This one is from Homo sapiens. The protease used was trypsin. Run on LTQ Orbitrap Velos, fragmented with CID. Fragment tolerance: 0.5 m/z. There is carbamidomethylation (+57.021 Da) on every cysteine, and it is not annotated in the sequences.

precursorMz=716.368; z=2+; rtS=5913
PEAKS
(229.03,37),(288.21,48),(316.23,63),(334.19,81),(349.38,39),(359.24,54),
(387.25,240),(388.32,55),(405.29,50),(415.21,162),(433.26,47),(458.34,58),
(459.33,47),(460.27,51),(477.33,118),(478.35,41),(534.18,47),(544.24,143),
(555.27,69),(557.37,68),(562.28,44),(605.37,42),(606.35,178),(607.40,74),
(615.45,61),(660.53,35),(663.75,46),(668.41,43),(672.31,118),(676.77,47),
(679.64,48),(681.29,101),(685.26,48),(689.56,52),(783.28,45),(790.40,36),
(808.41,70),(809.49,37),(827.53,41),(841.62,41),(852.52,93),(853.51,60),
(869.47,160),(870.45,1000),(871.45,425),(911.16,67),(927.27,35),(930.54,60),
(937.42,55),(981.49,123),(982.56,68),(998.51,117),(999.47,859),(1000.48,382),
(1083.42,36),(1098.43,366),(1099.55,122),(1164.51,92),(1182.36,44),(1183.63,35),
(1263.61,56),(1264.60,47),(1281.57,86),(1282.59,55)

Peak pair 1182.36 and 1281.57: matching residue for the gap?
The step is 99.21; valine (V) has residue mass 99.07 and matches it.

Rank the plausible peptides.
EGFVEYTEQVVK[Label:2H(4)] - high

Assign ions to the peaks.
316.23 (b3-H2O), 334.19 (b3), 349.38 (y3), 415.21 (b4-H2O), 433.26 (b4), 460.27 (y4-NH3), 477.33 (y4), 478.35 (y4+i), 534.18 (a5), 544.24 (b5-H2O), 562.28 (b5), 606.35 (y5), 607.40 (y5+i), 808.41 (b7-H2O), 809.49 (b7-H2O+i), 852.52 (y7-H2O), 870.45 (y7), 871.45 (y7+i), 937.42 (b8-H2O), 981.49 (y8-H2O), 999.47 (y8), 1000.48 (y8+i), 1083.42 (b9), 1098.43 (y9), 1099.55 (y9+i), 1164.51 (b10-H2O), 1182.36 (b10), 1263.61 (b11-H2O), 1281.57 (b11), 1282.59 (b11+i)

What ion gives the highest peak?
The ion y7 accounts for m/z 870.45: the last 7 residues (YTEQVVK), charge 1+.

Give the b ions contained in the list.
b3, b4, b5, b9, b10 and b11.